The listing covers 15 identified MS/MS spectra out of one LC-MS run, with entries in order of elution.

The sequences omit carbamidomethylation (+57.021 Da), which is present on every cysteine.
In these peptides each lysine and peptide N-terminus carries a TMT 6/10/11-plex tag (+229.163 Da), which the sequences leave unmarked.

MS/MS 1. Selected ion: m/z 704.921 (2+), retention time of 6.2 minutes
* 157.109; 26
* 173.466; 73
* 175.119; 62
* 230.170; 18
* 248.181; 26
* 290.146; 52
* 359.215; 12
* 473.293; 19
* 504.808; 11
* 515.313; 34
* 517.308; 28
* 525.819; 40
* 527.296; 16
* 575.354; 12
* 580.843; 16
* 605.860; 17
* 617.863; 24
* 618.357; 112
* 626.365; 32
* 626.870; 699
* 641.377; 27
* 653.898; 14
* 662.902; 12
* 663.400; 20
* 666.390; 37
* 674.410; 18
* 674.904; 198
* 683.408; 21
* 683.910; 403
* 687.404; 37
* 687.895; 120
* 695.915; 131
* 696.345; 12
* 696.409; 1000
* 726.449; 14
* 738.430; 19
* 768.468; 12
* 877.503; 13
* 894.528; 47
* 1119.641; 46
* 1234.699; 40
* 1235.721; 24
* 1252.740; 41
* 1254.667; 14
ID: ERPRPNVVGR
Confidence: fairly confident
Also possible: -
PTMs: only the fixed ones | Molecular formula: C57[13C]4H106N21[15N]O16 | Theoretical neutral mass: 1407.8262 Da | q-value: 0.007
Fragment assignments:
y1-H2O 157.109
y1 175.119
tag ion 230.170
b1 359.215
b2 515.313
y9-NH3++ 517.308
y9++ 525.819
y5-NH3 527.296
b8-NH3++ 580.843
b9++ 617.863
y6 641.377
precursor-H2O++ 695.915
precursor-NH3++ 696.409
b4 768.468
y8-NH3 877.503
y8 894.528

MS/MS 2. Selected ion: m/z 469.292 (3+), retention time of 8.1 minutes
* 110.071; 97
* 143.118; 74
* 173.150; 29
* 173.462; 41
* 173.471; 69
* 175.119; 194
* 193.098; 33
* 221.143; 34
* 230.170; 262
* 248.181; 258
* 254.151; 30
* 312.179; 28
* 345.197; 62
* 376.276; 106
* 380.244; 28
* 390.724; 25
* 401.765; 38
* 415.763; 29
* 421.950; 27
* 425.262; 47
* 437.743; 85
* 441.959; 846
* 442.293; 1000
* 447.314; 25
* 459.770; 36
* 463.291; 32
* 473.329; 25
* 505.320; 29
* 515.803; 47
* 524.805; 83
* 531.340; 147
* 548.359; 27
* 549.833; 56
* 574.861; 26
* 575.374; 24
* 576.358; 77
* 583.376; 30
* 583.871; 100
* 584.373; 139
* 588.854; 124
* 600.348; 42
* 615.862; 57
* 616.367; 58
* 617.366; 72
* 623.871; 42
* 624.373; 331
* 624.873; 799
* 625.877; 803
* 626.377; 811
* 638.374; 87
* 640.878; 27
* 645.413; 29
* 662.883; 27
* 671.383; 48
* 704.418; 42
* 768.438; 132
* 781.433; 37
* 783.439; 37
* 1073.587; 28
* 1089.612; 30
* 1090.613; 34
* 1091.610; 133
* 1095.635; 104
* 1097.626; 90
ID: DKGAAEK
Confidence: fairly confident
Also possible: -
PTMs: only the fixed ones | Molecular formula: C53[13C]12H111N12[15N]3O18 | Theoretical neutral mass: 1404.8545 Da | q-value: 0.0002
Fragment assignments:
tag ion 230.170
b1 345.197
y1 376.276
b3++ 380.244
b4++ 415.763
precursor-H2O+++ 463.291
y2 505.320
b6++ 515.803
y6++ 531.340
y3 576.358
y5 704.418

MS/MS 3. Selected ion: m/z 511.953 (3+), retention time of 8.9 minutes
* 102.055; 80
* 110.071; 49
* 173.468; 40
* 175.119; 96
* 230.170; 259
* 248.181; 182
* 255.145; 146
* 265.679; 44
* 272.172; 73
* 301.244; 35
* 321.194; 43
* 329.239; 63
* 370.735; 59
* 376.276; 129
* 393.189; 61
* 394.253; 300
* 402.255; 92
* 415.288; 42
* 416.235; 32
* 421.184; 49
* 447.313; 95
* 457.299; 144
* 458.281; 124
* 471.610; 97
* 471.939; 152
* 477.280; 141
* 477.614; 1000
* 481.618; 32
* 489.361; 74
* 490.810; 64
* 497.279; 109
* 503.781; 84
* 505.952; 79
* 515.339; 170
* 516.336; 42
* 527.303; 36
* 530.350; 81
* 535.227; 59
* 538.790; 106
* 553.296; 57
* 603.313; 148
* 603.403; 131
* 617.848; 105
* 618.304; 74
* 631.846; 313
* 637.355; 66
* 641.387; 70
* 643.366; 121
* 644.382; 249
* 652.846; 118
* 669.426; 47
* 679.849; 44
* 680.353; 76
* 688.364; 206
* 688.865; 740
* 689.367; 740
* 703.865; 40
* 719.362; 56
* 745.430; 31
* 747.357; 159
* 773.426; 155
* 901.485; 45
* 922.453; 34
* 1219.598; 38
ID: VECETGKPR
Confidence: confident
Also possible: -
PTMs: only the fixed ones | Molecular formula: C59[13C]8H114N16[15N]2O20S | Theoretical neutral mass: 1532.8387 Da | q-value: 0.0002
Fragment assignments:
Imm-E 102.055
y1 175.119
tag ion 230.170
y2-NH3 255.145
y2 272.172
a1 301.244
b1 329.239
y5++ 394.253
b2 458.281
precursor-H2O+++ 505.952
internal-TGK 516.336
y7++ 538.790
y8++ 603.313
b7++ 631.846
y4-NH3 669.426
a4 719.362
b4 747.357

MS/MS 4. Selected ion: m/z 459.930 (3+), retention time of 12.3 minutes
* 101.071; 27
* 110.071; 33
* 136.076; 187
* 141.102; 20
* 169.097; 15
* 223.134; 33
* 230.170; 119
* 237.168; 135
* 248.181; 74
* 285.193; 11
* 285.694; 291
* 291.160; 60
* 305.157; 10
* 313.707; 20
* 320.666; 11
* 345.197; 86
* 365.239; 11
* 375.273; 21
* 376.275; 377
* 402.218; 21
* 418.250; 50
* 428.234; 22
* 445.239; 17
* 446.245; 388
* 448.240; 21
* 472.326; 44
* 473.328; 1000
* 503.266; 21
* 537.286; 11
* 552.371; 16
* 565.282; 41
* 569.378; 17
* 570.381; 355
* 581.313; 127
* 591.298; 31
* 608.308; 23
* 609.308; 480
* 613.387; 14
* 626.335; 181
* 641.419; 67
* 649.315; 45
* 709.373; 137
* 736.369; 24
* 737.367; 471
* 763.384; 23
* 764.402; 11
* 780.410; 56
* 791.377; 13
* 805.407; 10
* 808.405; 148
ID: DTYQAPPK
Confidence: confident
Also possible: -
PTMs: only the fixed ones | Molecular formula: C57[13C]8H102N12[15N]2O18 | Theoretical neutral mass: 1376.7706 Da | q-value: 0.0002
Fragment assignments:
Imm-Q 101.071
Imm-Y 136.076
internal-AP-CO 141.102
internal-AP 169.097
tag ion 230.170
y2++ 237.168
y3++ 285.694
b1 345.197
y1 376.275
a2 418.250
b2-H2O 428.234
b2 446.245
y2 473.328
y3-H2O 552.371
y3 570.381
a3 581.313
b3-H2O 591.298
b3 609.308
y4 641.419
a4 709.373
b4 737.367
a5 780.410
b5-NH3 791.377
b5 808.405

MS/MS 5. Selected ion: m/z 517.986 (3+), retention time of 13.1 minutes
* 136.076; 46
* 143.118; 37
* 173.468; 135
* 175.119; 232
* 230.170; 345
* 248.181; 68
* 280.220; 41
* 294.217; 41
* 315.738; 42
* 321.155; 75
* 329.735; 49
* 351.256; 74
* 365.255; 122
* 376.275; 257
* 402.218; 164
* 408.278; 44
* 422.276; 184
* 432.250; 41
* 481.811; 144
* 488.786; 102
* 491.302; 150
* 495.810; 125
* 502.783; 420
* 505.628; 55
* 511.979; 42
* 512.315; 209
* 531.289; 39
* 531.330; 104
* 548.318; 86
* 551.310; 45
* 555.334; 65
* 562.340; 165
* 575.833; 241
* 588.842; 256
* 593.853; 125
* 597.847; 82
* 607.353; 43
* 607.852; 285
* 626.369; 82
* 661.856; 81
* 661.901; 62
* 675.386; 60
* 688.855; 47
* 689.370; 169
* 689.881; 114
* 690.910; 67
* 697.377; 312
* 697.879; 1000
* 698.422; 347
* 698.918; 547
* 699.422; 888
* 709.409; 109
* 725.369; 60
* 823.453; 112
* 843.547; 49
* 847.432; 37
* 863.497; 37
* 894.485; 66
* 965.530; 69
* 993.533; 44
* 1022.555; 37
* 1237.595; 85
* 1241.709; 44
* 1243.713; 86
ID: KAANFADK
Confidence: confident
Also possible: -
PTMs: only the fixed ones | Molecular formula: C62[13C]12H121N14[15N]3O18 | Theoretical neutral mass: 1550.9389 Da | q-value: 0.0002
Fragment assignments:
tag ion 230.170
b1++ 294.217
b2++ 329.735
b3++ 365.255
y1 376.275
b4++ 422.276
y2 491.302
b5++ 495.810
precursor-H2O+++ 511.979
precursor-NH3+++ 512.315
b6++ 531.330
y3 562.340
b7++ 588.842
y4 709.409
y5 823.453
b4 843.547
y6 894.485
y7 965.530

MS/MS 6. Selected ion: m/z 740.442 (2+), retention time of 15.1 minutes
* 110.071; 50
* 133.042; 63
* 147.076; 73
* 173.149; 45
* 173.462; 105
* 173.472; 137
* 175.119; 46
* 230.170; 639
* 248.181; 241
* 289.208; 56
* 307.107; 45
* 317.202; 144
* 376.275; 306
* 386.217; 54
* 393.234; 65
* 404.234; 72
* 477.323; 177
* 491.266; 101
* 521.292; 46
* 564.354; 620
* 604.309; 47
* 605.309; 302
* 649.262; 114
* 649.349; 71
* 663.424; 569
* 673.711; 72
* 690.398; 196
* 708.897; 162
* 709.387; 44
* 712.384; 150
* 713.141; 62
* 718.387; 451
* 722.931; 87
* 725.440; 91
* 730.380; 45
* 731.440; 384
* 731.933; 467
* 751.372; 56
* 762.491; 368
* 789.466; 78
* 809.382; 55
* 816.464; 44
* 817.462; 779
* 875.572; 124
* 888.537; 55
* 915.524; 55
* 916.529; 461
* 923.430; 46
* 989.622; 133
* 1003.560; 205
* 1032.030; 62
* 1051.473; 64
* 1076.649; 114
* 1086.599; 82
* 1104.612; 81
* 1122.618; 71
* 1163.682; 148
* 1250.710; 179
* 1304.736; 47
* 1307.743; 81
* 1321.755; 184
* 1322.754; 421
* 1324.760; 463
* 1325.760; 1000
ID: SSSNLVVSTK
Confidence: confident
Also possible: -
PTMs: only the fixed ones | Molecular formula: C58[13C]8H116N14[15N]2O21 | Theoretical neutral mass: 1478.8710 Da | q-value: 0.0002
Fragment assignments:
tag ion 230.170
a1 289.208
b1 317.202
y1 376.275
b2 404.234
y2 477.323
b3 491.266
y3 564.354
b4 605.309
y4 663.424
a5 690.398
b5 718.387
precursor-H2O++ 731.440
precursor-NH3++ 731.933
y5 762.491
a6 789.466
b6 817.462
y6 875.572
a7 888.537
b7 916.529
y7 989.622
b8 1003.560
y8 1076.649
b9-H2O 1086.599
b9 1104.612
y9 1163.682

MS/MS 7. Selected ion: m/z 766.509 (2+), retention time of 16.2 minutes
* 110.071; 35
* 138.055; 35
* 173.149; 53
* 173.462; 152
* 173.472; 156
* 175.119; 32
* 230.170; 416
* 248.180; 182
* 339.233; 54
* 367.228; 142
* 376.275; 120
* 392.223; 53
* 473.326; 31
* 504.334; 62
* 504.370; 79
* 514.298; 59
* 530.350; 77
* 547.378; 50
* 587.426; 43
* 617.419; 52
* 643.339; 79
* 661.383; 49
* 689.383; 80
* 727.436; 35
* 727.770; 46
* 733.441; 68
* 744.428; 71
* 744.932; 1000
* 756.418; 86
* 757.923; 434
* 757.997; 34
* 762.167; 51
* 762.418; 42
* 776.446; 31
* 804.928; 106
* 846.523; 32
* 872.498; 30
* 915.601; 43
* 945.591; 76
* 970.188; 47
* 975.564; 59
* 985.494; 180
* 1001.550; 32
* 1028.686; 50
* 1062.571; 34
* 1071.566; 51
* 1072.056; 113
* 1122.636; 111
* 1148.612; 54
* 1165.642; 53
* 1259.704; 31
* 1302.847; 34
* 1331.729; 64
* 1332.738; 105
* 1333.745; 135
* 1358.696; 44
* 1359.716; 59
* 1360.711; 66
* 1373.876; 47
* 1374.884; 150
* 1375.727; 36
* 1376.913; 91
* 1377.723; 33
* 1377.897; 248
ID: KTNILGAK
Confidence: fairly confident
Also possible: -
PTMs: only the fixed ones | Molecular formula: C61[13C]12H129N14[15N]3O17 | Theoretical neutral mass: 1531.0066 Da | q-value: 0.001
Fragment assignments:
tag ion 230.170
y1 376.275
y3 504.334
b1 587.426
y4 617.419
precursor-NH3++ 757.997
b4 915.601
y7 945.591
b5 1028.686

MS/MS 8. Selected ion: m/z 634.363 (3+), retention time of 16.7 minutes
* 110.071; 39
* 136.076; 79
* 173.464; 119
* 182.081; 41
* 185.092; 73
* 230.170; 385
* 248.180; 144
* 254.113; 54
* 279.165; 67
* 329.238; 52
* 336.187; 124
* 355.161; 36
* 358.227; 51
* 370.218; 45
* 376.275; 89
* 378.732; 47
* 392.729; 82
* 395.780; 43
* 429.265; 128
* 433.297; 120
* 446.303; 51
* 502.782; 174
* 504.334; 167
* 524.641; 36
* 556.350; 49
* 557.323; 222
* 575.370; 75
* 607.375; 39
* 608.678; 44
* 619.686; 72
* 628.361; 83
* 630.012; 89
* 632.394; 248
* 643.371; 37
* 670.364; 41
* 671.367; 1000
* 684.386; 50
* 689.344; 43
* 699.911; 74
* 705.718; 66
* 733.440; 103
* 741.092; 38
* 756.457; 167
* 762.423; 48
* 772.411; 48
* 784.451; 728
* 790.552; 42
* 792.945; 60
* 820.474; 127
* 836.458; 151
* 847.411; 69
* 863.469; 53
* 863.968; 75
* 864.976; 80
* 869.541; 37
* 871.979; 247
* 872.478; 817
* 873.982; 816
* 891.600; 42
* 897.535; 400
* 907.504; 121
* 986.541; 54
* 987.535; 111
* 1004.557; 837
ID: SGEWTGYTGKK
Confidence: fairly confident
Also possible: -
PTMs: only the fixed ones | Molecular formula: C78[13C]12H140N17[15N]3O24 | Theoretical neutral mass: 1900.0663 Da | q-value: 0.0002
Fragment assignments:
Imm-Y 136.076
tag ion 230.170
y1 376.275
y3++ 395.780
y4++ 446.303
y6++ 556.350
precursor-H2O+++ 628.361
b4 689.344
y8++ 699.911
y3 790.552
y10++ 792.945
b6 847.411
y4 891.600

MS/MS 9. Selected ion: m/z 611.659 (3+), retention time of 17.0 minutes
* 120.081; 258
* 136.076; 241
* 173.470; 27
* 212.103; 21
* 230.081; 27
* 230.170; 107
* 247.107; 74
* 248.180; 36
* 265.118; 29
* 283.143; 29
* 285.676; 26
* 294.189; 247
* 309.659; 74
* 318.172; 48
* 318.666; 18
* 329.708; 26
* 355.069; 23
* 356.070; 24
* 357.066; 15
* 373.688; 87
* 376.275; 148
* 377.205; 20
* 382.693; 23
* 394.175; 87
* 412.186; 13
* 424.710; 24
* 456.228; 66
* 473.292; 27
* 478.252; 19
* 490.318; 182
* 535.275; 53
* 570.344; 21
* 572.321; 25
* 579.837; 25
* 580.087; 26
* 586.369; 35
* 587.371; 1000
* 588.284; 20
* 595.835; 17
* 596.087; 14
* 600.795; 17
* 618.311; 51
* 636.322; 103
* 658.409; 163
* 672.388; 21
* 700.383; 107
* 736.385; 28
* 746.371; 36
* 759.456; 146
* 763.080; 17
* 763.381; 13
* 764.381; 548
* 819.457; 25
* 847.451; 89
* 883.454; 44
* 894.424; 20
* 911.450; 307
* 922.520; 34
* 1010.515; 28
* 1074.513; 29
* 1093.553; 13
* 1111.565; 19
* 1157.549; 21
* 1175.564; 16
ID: M[Oxidation]TGTQFYTAPNK
Confidence: confident
Also possible: -
PTMs: oxidation on M1 | Molecular formula: C76[13C]8H131N17[15N]2O24S | Theoretical neutral mass: 1831.9544 Da | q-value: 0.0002
Fragment assignments:
Imm-F 120.081
Imm-Y 136.076
internal-PN 212.103
tag ion 230.170
internal-YT-H2O 247.107
internal-YT 265.118
y3-NH3++ 285.676
y3++ 294.189
y4++ 329.708
y1 376.275
b1 377.205
internal-FYT-H2O 394.175
internal-FYT 412.186
y2-NH3 473.292
b2 478.252
y2 490.318
b3 535.275
y3-NH3 570.344
b4-CH4SO 572.321
y3 587.371
b4-H2O 618.311
b4 636.322
y4 658.409
b5-CH4SO 700.383
a5 736.385
b5-H2O 746.371
y5 759.456
b5 764.381
b6-CH4SO 847.451
a6 883.454
b6-NH3 894.424
b6 911.450
y6 922.520
b7-CH4SO 1010.515
b7 1074.513
b8-CH4SO 1111.565
b8-H2O 1157.549
b8 1175.564

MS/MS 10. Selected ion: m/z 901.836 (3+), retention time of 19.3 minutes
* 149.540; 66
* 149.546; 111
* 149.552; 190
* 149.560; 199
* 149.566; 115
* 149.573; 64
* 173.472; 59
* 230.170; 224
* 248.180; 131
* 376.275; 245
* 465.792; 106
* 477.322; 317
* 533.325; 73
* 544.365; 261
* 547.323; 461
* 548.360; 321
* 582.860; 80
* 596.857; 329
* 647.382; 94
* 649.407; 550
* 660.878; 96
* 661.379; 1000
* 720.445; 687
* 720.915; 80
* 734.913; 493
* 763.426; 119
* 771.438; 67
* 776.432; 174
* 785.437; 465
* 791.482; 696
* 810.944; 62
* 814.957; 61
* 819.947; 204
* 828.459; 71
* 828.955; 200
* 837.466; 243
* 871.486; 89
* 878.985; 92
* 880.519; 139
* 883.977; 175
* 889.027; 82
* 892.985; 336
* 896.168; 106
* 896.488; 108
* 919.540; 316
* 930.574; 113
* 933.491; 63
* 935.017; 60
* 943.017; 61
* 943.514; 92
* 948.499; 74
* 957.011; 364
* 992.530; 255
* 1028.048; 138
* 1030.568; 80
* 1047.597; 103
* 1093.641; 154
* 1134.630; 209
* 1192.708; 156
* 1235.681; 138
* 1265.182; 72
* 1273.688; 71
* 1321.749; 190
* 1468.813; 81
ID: SKGQAYVEFTSQQAATATK
Confidence: confident
Also possible: -
PTMs: only the fixed ones | Molecular formula: C111[13C]12H198N27[15N]3O37 | Theoretical neutral mass: 2702.4848 Da | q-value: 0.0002
Fragment assignments:
tag ion 230.170
y1 376.275
b5++ 465.792
y2 477.322
b6++ 547.323
y3 548.360
b7++ 596.857
y4 649.407
b8++ 661.379
y5 720.445
b9++ 734.913
b10-H2O++ 776.432
b10++ 785.437
y6 791.482
b11-H2O++ 819.947
b11++ 828.955
b12-H2O++ 883.977
b12++ 892.985
y7 919.540
b5 930.574
b13-NH3++ 948.499
b13++ 957.011
b14++ 992.530
b15++ 1028.048
y8-NH3 1030.568
y8 1047.597
b6 1093.641
y9 1134.630
b7 1192.708
y10 1235.681
b8 1321.749
b9 1468.813

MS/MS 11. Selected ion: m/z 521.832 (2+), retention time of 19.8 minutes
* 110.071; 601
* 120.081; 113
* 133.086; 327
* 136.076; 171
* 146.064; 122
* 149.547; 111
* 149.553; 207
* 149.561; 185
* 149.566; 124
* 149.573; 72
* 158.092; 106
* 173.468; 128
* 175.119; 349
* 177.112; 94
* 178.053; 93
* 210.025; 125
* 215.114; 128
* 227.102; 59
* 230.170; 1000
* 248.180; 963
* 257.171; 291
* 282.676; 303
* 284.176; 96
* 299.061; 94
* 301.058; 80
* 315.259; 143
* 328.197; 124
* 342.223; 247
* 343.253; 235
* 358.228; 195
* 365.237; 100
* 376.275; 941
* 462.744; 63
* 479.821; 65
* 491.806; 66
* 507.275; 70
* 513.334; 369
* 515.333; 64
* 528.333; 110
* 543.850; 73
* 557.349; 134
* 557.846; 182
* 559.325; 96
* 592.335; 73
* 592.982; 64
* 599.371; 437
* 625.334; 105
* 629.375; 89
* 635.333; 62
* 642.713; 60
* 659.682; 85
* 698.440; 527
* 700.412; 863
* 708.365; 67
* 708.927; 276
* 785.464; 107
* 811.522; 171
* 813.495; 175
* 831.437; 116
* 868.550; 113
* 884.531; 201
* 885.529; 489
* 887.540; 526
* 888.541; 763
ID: LANAVLGR
Confidence: confident
Also possible: -
PTMs: only the fixed ones | Molecular formula: C43[13C]4H84N13[15N]O12 | Theoretical neutral mass: 1041.6498 Da | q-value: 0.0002
Fragment assignments:
y1-NH3 158.092
y1 175.119
y2-NH3 215.114
tag ion 230.170
a1 315.259
y3-NH3 328.197
b1 343.253
y5 515.333
b3 528.333
b4 599.371
y6 629.375
b5 698.440
y7 700.412
b6 811.522
b7 868.550

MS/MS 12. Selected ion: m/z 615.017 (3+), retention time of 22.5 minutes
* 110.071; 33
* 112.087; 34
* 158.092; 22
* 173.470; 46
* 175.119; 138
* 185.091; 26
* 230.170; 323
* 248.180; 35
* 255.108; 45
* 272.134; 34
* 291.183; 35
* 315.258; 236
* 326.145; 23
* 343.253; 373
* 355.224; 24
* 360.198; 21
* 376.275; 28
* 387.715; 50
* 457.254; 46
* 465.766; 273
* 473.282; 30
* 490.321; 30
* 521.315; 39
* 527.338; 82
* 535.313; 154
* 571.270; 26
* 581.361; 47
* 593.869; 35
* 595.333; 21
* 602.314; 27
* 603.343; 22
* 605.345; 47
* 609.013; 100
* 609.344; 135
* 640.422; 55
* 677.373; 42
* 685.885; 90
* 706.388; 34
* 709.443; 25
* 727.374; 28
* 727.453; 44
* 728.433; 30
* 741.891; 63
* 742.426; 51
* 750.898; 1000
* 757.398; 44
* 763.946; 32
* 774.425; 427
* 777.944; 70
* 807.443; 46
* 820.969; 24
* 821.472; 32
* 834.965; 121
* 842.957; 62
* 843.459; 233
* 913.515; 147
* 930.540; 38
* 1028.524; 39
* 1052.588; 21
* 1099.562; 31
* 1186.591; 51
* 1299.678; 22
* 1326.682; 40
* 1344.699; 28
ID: IPSISADRPGFLANR
Confidence: confident
Also possible: -
PTMs: only the fixed ones | Molecular formula: C79[13C]4H136N23[15N]O23 | Theoretical neutral mass: 1842.0315 Da | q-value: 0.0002
Fragment assignments:
Imm-R-NH3 112.087
y1-NH3 158.092
y1 175.119
internal-PS 185.091
tag ion 230.170
y2-NH3 272.134
a1 315.258
b1 343.253
y3 360.198
y7++ 387.715
y8-NH3++ 457.254
y8++ 465.766
y4 473.282
b3 527.338
b8++ 535.313
internal-PSISAD 571.270
y11++ 602.314
b10-H2O++ 603.343
precursor-H2O+++ 609.013
precursor-NH3+++ 609.344
b4 640.422
y6 677.373
b11++ 685.885
b5-H2O 709.443
b5 727.453
y14-H2O++ 741.891
b12++ 742.426
y14++ 750.898
y7-NH3 757.398
y7 774.425
b13++ 777.944
b14++ 834.965
b7 913.515
y9-NH3 1028.524
b8-NH3 1052.588
y10-NH3 1099.562
y11-NH3 1186.591
y12-NH3 1299.678

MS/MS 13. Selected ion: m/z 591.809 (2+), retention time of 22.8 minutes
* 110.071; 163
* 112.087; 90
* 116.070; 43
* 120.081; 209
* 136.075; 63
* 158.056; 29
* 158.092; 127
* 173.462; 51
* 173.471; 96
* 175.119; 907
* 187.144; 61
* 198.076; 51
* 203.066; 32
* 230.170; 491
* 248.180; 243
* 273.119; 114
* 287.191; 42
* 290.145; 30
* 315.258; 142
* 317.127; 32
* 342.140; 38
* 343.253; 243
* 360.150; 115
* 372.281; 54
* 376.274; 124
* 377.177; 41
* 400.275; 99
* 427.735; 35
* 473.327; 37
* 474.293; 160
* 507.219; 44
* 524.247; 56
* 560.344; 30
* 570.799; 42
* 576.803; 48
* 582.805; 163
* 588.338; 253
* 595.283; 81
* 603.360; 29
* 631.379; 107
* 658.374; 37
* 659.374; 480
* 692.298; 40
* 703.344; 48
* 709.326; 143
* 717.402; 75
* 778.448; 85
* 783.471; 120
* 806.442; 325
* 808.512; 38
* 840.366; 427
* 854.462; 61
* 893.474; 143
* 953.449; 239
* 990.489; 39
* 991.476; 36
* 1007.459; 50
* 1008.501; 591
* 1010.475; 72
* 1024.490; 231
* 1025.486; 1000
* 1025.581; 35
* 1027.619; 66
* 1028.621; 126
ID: LMNAFSDR
Confidence: confident
Also possible: -
PTMs: only the fixed ones | Molecular formula: C48[13C]4H84N13[15N]O15S | Theoretical neutral mass: 1181.6066 Da | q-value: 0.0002
Fragment assignments:
Imm-R-NH3 112.087
Imm-F 120.081
y1-NH3 158.092
y1 175.119
internal-SD 203.066
tag ion 230.170
y2-NH3 273.119
y2 290.145
a1 315.258
internal-MNA 317.127
b1 343.253
y3-NH3 360.150
y3 377.177
b2 474.293
y4-NH3 507.219
y4 524.247
a3 560.344
precursor-H2O++ 582.805
b3 588.338
y5 595.283
a4 631.379
b4 659.374
y6-NH3 692.298
y6 709.326
a5 778.448
b5 806.442
y7 840.366
b6 893.474
b7-H2O 990.489
b7-NH3 991.476
b7 1008.501

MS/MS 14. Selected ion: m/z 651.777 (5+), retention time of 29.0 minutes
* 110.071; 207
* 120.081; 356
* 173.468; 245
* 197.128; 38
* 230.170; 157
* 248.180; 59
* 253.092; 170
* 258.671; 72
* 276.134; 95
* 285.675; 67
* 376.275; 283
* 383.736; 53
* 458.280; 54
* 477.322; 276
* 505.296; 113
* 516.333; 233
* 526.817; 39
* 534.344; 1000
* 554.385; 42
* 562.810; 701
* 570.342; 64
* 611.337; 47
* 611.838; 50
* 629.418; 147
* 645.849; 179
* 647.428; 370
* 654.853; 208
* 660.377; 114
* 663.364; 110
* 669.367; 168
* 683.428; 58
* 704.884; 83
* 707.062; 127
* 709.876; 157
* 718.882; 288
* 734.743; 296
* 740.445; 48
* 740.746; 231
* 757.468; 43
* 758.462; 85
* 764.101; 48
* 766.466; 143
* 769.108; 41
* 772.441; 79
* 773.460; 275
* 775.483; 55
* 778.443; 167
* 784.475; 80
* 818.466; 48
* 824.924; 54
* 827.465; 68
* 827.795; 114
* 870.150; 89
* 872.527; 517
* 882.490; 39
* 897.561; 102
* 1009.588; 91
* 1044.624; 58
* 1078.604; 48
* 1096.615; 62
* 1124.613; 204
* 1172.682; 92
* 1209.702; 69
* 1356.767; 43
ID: LDTTLVHDPSQPDKLTLFQLGTK
Confidence: confident
Also possible: -
PTMs: only the fixed ones | Molecular formula: C139[13C]12H247N32[15N]3O43 | Theoretical neutral mass: 3253.8531 Da | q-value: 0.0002
Fragment assignments:
Imm-H 110.071
Imm-F 120.081
tag ion 230.170
internal-HD 253.092
y3-H2O++ 258.671
internal-FQ 276.134
y1 376.275
b2 458.280
y2 477.322
b7++ 505.296
y3-H2O 516.333
y3 534.344
b8++ 562.810
internal-PDK 570.342
b9++ 611.337
b9++ 13C 611.838
y4-H2O 629.418
b10-H2O++ 645.849
y4 647.428
b10++ 654.853
b4 660.377
b14+++ 669.367
internal-PDKL 683.428
b15+++ 707.062
b11-H2O++ 709.876
b11++ 718.882
b16+++ 740.746
y5-H2O 757.468
y5-NH3 758.462
b5 773.460
y5 775.483
b17+++ 778.443
internal-PDKLT 784.475
b13++ 824.924
b18+++ 827.465
b18+++ 13C 827.795
b19+++ 870.150
b6 872.527
internal-PSQPDK 882.490
internal-PDKLTL 897.561
b7 1009.588
a8 1096.615
b8 1124.613

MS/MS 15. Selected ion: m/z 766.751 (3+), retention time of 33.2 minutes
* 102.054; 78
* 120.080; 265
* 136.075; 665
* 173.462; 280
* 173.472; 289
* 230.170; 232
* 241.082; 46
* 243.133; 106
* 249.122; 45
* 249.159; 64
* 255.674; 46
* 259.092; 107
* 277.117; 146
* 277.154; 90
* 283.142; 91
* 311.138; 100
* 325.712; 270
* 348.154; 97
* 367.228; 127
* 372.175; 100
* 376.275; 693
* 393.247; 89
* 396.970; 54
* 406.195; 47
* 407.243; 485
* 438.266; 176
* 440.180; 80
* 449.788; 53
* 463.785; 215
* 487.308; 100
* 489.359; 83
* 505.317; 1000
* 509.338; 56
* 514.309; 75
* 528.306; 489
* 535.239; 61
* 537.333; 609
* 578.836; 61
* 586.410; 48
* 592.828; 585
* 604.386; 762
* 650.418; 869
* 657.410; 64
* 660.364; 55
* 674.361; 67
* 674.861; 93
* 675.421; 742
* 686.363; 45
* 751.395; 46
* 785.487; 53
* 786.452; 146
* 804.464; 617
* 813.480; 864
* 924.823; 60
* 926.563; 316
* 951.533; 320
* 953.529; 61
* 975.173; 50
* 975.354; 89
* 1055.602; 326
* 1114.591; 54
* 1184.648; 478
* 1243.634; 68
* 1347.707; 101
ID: HAVIYLEEYFEAVEK
Confidence: confident
Also possible: -
PTMs: only the fixed ones | Molecular formula: C103[13C]8H166N20[15N]2O30 | Theoretical neutral mass: 2297.2349 Da | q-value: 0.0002
Fragment assignments:
Imm-E 102.054
Imm-F 120.080
Imm-Y 136.075
tag ion 230.170
internal-EE-H2O 241.082
internal-LE 243.133
internal-FE-CO 249.122
internal-IY-CO 249.159
internal-EE 259.092
internal-FE 277.117
internal-IY 277.154
internal-YF-CO 283.142
internal-YF 311.138
b4++ 325.712
internal-FEA 348.154
b1 367.228
internal-LEE 372.175
y1 376.275
internal-YLE 406.195
b5++ 407.243
b2 438.266
internal-EYF 440.180
b6++ 463.785
y2-H2O 487.308
y2 505.317
a3 509.338
b7++ 528.306
internal-YLEE 535.239
b3 537.333
b8++ 592.828
y3 604.386
b4 650.418
y4-H2O 657.410
b9++ 674.361
b9++ 13C 674.861
y4 675.421
a5 785.487
y5-H2O 786.452
y5 804.464
b5 813.480
b6 926.563
y6 951.533
b7 1055.602
y7 1114.591
b8 1184.648
y8 1243.634
b9 1347.707

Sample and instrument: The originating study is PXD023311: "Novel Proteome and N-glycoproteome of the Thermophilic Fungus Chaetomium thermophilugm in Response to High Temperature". organism=Thermochaetoides thermophila. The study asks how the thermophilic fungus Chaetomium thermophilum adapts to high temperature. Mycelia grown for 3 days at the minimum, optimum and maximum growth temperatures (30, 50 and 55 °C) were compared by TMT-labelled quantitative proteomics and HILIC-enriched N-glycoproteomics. The sample: strain: CGMCC 3.17990; material: mycelium; medium: CCM medium; time: 3 days growth; temperature: 30, 50 and 55 °C mixed in one TMT set; fraction: 15. Proteolysis was carried out with trypsin. Acquisition details: instrument Q Exactive Plus, fragmentation HCD.